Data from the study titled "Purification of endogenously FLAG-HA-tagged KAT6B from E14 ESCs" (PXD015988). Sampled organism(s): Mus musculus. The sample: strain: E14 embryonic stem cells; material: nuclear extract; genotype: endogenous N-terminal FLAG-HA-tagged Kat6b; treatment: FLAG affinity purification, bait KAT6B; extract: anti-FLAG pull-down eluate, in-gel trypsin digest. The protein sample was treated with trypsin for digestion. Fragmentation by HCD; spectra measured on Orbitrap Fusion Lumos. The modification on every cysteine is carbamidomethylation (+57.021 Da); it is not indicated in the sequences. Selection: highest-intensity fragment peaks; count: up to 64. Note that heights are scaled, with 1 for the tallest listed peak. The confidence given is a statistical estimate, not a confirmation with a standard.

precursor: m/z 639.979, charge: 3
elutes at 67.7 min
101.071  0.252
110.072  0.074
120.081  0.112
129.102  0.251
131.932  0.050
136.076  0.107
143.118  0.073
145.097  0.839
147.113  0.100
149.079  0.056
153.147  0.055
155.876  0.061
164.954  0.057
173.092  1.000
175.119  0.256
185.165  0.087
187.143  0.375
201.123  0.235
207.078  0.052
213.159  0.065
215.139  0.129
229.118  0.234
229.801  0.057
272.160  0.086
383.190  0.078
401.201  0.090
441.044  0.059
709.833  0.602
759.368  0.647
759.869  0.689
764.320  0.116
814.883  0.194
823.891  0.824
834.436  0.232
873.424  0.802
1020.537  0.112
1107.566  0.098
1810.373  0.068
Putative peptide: TAVEVCNSILCPENRR - 90%
Modifications: only the fixed ones
Elemental formula: C77H132N26O27S2
Calculated monoisotopic mass: 1916.9197 Da
Matched intensity: 71%
Backbone bonds with an ion: 5 of 15
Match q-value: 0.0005
From protein: Transcription elongation factor, mitochondrial (Tefm, Q5SSK3)
Location: 128-143
Taxon: Mus musculus
Observed mass: 1916.915 Da
Order not fixed by the main ion series: T1-A2, C6-R15
Peak annotations: 145.097 a2, 173.092 b2, 175.119 y1, 201.123 int SI, 229.118 int VE, 272.160 b3, 383.190 b4-H2O, 401.201 b4, 709.833 y11²⁺, 759.368 y12²⁺, 759.869 y12²⁺ isotope, 814.883 y13-H2O²⁺, 823.891 y13²⁺, 873.424 y14²⁺